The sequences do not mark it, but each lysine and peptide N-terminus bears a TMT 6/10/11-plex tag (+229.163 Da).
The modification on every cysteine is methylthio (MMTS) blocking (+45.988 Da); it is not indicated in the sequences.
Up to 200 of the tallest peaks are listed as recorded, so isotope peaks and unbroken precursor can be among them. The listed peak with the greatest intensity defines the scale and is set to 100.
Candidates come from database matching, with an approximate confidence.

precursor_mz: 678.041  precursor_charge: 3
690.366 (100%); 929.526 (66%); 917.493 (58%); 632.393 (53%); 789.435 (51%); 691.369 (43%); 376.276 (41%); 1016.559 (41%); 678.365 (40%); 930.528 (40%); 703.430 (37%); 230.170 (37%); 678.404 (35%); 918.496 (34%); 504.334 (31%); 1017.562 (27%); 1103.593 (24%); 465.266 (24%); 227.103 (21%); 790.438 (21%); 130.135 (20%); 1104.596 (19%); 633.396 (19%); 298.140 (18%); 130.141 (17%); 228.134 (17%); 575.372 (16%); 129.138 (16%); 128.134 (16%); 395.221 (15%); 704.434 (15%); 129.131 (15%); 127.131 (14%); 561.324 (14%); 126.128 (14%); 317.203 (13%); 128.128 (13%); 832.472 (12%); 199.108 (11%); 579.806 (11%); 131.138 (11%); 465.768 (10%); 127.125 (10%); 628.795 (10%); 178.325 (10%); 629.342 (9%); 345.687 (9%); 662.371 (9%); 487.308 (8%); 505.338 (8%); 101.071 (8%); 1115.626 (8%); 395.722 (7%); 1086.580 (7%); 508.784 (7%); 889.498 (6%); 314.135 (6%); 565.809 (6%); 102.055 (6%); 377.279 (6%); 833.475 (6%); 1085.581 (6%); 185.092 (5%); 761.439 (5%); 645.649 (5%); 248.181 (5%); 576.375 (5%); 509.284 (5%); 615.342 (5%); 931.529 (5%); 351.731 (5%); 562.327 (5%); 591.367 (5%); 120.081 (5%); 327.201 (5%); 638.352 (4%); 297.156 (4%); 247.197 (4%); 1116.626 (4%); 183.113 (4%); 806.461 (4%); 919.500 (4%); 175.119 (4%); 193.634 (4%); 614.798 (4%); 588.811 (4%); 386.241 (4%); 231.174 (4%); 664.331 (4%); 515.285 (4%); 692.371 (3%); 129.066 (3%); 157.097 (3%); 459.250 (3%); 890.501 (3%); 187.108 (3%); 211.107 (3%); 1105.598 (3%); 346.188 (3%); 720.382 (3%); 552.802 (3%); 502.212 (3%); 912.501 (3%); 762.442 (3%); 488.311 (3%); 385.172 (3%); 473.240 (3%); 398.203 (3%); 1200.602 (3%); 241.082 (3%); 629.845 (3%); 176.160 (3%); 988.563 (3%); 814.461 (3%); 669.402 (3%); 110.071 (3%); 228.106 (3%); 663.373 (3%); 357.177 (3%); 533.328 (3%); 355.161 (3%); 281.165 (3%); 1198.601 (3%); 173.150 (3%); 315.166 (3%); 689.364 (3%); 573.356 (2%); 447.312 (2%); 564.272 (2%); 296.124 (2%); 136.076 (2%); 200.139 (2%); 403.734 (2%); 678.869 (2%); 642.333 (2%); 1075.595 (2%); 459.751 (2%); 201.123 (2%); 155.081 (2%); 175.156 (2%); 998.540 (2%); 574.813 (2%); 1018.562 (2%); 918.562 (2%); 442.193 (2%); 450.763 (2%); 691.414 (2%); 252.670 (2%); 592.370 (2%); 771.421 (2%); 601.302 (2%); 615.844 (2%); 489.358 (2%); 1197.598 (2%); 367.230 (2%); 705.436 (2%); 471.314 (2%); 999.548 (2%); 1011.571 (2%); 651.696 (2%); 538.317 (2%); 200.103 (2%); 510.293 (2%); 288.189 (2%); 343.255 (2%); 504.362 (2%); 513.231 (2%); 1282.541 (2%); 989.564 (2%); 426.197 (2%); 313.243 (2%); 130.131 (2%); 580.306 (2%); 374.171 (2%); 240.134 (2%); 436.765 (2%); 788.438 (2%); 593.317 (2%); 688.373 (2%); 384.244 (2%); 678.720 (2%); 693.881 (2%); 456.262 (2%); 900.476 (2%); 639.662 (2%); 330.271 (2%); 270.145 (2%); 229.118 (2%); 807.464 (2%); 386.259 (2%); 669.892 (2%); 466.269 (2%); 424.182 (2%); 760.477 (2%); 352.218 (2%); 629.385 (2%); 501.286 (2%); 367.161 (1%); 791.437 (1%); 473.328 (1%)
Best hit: SPFEVQVSPEAGAQK - confident, 99%
Modified residues: only the fixed ones | Chemical formula: C85[13C]8H148N20[15N]2O28 | Bonds covered: 13 of 14 | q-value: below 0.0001 | Protein match: Filamin-C (Flnc, Q8VHX6) | Residues: 560-574 | Observed mass: 2031.101 Da | Stretches of unproven order: P2-F3
Assignments:
376.276	y1
504.334	y2
252.670	y2++
575.372	y3
288.189	y3++
632.393	y4
703.430	y5
352.218	y5++
832.472	y6
929.526	y7
465.266	y7++
508.784	y8++
1115.626	y9
317.203	b1
561.324	b3
690.366	b4
789.435	b5
917.493	b6
1016.559	b7
1103.593	b8
487.308	y2-NH3
814.461	y6-H2O
912.501	y7-NH3
456.262	y7-H2O++
771.421	b5-H2O
1085.581	b8-H2O
386.259	a2
533.328	a3
662.371	a4
761.439	a5
889.498	a6
988.563	a7
1075.595	a8
129.066	int(AG)
157.097	int(SP-CO)
185.092	int(SP)
187.108	int(VS)
199.108	int(PE-CO)
200.103	int(AQ)
200.139	int(VQ-CO)
201.123	int(EV-CO)
211.107	int(EV-H2O)
227.103	int(PE)
228.134	int(VQ)
229.118	int(EV)
296.124	int(SPE-H2O)
297.156	int(QVS-H2O)
298.140	int(PEA)
314.135	int(SPE)
315.166	int(QVS)
327.201	int(VQV)
355.161	int(PEAG)
357.177	int(EVQ)
374.171	int(PFE)
385.172	int(SPEA)
426.197	int(PEAGA)
473.240	int(PFEV)
601.302	int(PFEVQ)
101.071	immonium Q
102.055	immonium E
120.081	immonium F
230.170	whole tag
126.128	tag reporter
127.125	tag reporter
127.131	tag reporter
128.128	tag reporter
128.134	tag reporter
129.131	tag reporter
129.138	tag reporter
130.131	tag reporter
130.135	tag reporter
130.141	tag reporter
131.138	tag reporter
228.106	int(PE) iso1
231.174	whole tag iso1
377.279	y1 iso1
465.768	y7++ iso1
466.269	y7++ iso2
488.311	y2-NH3 iso1
505.338	y2 iso1
509.284	y8++ iso1
562.327	b3 iso1
576.375	y3 iso1
633.396	y4 iso1
663.373	a4 iso1
691.369	b4 iso1
692.371	b4 iso2
704.434	y5 iso1
705.436	y5 iso2
762.442	a5 iso1
790.438	b5 iso1
791.437	b5 iso2
833.475	y6 iso1
890.501	a6 iso1
918.496	b6 iso1
919.500	b6 iso2
930.528	y7 iso1
931.529	y7 iso2
989.564	a7 iso1
1017.562	b7 iso1
1018.562	b7 iso2
1086.580	b8-H2O iso1
1104.596	b8 iso1
1105.598	b8 iso2
1116.626	y9 iso1

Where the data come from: The analysed material came from Mus musculus. Sample details: strain: C57BL/6J; material: quadriceps muscle; extract: TiO2 phosphopeptide enrichment (acetyl-lysine flow-through); sex: female; mixed groups: young, aged, aged + Corylin, pooled reference. Enzyme used for proteolysis: trypsin. MS used: Orbitrap Fusion Lumos.